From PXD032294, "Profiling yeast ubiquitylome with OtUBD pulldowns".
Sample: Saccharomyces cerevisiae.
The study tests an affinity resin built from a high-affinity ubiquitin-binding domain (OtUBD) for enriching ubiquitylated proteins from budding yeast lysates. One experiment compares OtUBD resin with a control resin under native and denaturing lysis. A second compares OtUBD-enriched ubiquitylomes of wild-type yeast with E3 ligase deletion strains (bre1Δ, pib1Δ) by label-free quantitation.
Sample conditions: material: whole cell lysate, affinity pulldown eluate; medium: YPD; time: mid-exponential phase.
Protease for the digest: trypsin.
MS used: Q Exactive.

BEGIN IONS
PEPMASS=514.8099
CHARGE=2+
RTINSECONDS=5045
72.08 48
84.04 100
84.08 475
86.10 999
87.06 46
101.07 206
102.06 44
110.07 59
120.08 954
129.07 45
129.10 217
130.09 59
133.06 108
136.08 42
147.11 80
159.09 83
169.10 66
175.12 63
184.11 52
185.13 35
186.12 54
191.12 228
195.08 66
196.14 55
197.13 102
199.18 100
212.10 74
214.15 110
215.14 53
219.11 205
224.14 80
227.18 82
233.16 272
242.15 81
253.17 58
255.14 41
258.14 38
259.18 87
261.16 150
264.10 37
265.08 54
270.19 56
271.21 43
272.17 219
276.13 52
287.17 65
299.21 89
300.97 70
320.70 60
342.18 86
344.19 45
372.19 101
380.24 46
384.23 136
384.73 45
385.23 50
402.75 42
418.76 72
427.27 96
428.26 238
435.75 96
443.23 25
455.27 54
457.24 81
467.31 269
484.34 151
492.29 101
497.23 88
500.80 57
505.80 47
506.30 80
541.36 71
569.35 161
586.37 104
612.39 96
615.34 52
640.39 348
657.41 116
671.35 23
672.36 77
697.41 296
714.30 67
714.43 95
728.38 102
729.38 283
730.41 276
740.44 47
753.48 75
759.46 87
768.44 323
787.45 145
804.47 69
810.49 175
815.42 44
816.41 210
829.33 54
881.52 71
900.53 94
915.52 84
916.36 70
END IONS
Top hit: KGIPMLIEK (0.95)
Monoisotopic mass: 1027.6100 Da | Share of listed intensity explained: 29% | Protein match: ARF guanine-nucleotide exchange factor 2 (GEA2, P39993) | Protein positions: 576-584 | Species: Saccharomyces cerevisiae | Measured neutral mass: 1027.605 Da
Explained peaks: 86.10 = imm L/I; 84.08 = imm K-NH3; 640.39 = b(6); 730.41 = y(6); 129.10 = y(1)-H2O; 84.04 = imm E-H2O; 612.39 = a(6); 900.53 = y(8); 299.21 = b(3); 342.18 = int. IPM; 147.11 = y(1); 506.30 = precursor-NH3++; 753.48 = b(7); 169.10 = b(2)-NH3; 320.70 = b(6)++; 130.09 = y(1)-NH3; 186.12 = b(2); 455.27 = int. IPML; 615.34 = y(5)-H2O; 505.80 = precursor-H2O++; 102.06 = imm E; 271.21 = a(3); 255.14 = b(5)-H2O++; 258.14 = y(2)-H2O